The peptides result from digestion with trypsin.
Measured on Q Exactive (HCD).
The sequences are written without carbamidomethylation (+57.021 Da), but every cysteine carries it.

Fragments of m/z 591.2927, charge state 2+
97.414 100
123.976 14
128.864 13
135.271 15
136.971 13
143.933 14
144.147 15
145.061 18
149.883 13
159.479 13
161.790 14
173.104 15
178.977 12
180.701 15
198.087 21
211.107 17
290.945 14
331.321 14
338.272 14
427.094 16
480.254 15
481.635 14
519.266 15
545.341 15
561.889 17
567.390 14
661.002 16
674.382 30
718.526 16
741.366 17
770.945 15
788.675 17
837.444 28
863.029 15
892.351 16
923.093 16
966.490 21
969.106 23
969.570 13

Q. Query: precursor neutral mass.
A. That works out to 1180.571 Da: (m/z − 1.00728) × 2.

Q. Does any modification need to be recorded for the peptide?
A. No modification to report.

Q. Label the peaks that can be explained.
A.
y4	545.341
y5 +E	674.382
y6 +Y	837.444
y7 +E	966.490
y8++ +A	519.266
b2 +GS	145.061
b3-H2O	198.087

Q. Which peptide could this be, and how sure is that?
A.
* GSAEYEELRK, probability 99%